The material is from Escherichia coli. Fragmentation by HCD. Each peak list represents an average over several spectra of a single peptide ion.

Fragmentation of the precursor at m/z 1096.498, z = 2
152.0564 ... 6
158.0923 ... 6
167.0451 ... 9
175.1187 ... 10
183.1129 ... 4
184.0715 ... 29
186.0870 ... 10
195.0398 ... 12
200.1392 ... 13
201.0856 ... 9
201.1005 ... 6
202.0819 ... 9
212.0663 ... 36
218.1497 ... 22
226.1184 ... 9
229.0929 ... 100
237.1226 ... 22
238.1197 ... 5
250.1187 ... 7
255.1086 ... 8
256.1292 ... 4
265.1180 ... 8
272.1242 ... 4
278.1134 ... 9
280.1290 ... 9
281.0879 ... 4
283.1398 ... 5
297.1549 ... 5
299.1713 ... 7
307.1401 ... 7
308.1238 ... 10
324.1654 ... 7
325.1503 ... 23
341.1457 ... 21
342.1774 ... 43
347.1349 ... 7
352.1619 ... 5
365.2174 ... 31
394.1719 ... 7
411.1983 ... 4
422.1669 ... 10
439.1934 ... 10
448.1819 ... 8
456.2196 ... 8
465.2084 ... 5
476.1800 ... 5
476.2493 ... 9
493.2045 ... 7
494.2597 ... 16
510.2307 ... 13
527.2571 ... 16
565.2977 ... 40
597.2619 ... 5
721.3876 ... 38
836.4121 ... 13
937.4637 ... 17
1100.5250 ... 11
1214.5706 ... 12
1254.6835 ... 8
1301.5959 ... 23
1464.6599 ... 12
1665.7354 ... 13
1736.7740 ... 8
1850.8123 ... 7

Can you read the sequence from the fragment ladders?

At charge 2+, a precursor m/z of 1096.498 gives a neutral mass of 2190.981 Da.

For the y series, read from the C-terminus and start from water plus a proton (19.018):
y2 218.1497: +199.1319 = maybe A + K; order not shown
y3 365.2174: +147.0677 = F
y4 494.2597: +129.0423 = E
y5 565.2977: +71.0380 = A
y ion 721.3876: +156.0899 = maybe R, or G + V; order not shown
y ion 836.4121: +115.0245 = D
y ion 937.4637: +101.0516 = T
y ion 1100.5250: +163.0613 = Y
y ion 1214.5706: +114.0456 = N
y ion 1301.5959: +87.0253 = S
y ion 1464.6599: +163.0640 = Y
y ion 1665.7354: +201.0755 = maybe N + S; order not shown
y ion 1736.7740: +71.0386 = A
y ion 1850.8123: +114.0383 = N
Remainder from the last y ion to MH+: 341.18 = a gap (residues unknown)

The b ions, taken from the N-terminus, build up from a proton (1.007):
b2 229.0929: +228.0856 = maybe M + P, or N + N; order not shown
b3 342.1774: +113.0845 = L/I
b4 456.2196: +114.0422 = N
b5 527.2571: +71.0375 = A

Together the steps give {228.0856}LNA{201.0755}YSNYTD{156.0899}AEF{199.1319}, with each open stretch written as its mass. Leu and Ile weigh the same, so both are written L.

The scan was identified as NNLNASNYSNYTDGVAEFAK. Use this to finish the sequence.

Gap 228.0856 -> NN (228.086)
Gap 201.0755 -> SN (201.075)
Gap 156.0899 -> GV (156.090)
Gap 199.1319 -> AK (199.132)
Its calculated mass is 2190.982 Da, and the precursor gives 2190.981.

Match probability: 99%
Marked peaks:
m/z 158.09: int NA-CO
m/z 184.07: int SN-H2O
m/z 186.09: int NA
m/z 200.14: y2-H2O
m/z 201.09: int AE
m/z 201.10: a2
m/z 202.08: int SN
m/z 212.07: b2-NH3
m/z 218.15: y2
m/z 229.09: b2
m/z 237.12: int YT-CO
m/z 250.12: int NY-CO
m/z 265.12: int YT
m/z 272.12: int DGV
m/z 278.11: int NY
m/z 299.17: int LNA
m/z 324.17: b3-H2O
m/z 325.15: b3-NH3
m/z 342.18: b3
m/z 365.22: y3
m/z 439.19: b4-NH3
m/z 456.22: b4
m/z 476.25: y4-H2O
m/z 494.26: y4
m/z 510.23: b5-NH3
m/z 527.26: b5
m/z 565.30: y5
m/z 597.26: b6-NH3
m/z 721.39: y7
m/z 836.41: y8
m/z 937.46: y9
m/z 1100.53: y10
m/z 1214.57: y11
m/z 1301.60: y12
m/z 1464.66: y13
m/z 1665.74: y15
m/z 1736.77: y16
m/z 1850.81: y17